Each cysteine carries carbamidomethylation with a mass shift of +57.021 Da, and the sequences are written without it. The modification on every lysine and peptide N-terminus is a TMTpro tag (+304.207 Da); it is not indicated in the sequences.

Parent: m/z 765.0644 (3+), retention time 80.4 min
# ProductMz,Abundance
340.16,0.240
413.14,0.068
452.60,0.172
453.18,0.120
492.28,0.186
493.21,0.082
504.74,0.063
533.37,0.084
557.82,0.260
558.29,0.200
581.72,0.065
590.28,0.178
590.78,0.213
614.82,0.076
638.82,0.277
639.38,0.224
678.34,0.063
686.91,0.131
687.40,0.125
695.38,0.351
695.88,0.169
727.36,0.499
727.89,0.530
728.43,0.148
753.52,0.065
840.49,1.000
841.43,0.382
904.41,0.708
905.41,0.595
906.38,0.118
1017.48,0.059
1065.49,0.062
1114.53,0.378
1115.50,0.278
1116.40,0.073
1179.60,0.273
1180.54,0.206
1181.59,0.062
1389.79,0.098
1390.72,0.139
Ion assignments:
492.28 → y4
678.34 → y6
340.16 → y6++
904.41 → y8
453.18 → y8++
1017.48 → y9
1114.53 → y10
557.82 → y10++
614.82 → y11++
840.49 → b5
504.74 → b7++
1065.49 → b8
533.37 → b8++
1179.60 → b9
590.78 → b9++
638.82 → b10++
1389.79 → b11
695.38 → b11++
727.36 → b4 or y14++
841.43 → b5 isotope
1115.50 → y10 isotope
1180.54 → b9 isotope
Putative peptide: TSSFLPAGNPLPEADPYGR
How sure: 99%
Modified residues: only the fixed ones | Intensity explained: 65% | Bonds covered: 8 of 18 | Neutral mass: 2292.171 Da

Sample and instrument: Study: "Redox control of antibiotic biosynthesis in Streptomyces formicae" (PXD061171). Organism of origin: Streptomyces formicae. The sample: material: whole-cell biomass; medium: SFM agar; time: 5 days growth. The digesting enzyme was trypsin. The peptide ions were fragmented by CID; the mass spectrometer was Orbitrap Eclipse. Fragment m/z values are accurate only to about 0.5.